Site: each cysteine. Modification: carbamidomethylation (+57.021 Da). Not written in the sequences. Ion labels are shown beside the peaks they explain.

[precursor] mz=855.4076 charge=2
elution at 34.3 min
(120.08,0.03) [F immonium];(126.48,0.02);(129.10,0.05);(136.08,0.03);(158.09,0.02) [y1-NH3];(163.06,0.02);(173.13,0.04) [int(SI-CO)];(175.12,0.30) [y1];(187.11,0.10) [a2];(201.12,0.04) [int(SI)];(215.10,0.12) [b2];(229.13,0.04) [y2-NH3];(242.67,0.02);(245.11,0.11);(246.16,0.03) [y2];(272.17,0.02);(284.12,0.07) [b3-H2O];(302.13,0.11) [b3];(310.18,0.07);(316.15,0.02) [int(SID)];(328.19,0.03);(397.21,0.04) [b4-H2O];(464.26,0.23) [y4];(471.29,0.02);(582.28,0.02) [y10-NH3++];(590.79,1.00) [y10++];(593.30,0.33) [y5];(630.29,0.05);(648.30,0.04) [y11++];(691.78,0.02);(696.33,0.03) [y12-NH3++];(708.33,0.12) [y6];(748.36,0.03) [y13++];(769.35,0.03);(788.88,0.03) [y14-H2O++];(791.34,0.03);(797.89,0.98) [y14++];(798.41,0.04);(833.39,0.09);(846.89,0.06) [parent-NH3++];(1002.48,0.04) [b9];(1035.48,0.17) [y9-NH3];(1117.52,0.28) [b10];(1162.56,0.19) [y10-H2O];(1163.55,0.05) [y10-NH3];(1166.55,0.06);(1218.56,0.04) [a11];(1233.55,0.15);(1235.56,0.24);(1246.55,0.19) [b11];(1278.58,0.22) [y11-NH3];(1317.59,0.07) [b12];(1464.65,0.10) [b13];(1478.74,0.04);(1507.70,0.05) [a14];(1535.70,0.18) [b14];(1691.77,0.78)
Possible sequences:
- DVSIDQSTRDEAFAR [0.99]
Mods: none
Elemental formula: C70H112N22O28
Theoretical neutral mass: 1708.8016 Da
Intensity explained: 74%
Backbone bonds with an ion: 11 of 14
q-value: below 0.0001
From protein: Dynein heavy chain, cytoplasmic (SMACR_00761, A0A8S9A2I0)
Neutral mass: 1708.801 Da

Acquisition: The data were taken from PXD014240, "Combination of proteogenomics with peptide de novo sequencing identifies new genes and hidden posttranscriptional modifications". The biological material was derived from Sordaria macrospora. The sample: strain: R19027 (wild type); genotype: wild type; genome: PRJNA391581; material: mycelium; time: 7 days; medium: BMM liquid medium; method: trypsin digestion, pH 8. Proteins were subjected to digestion with trypsin.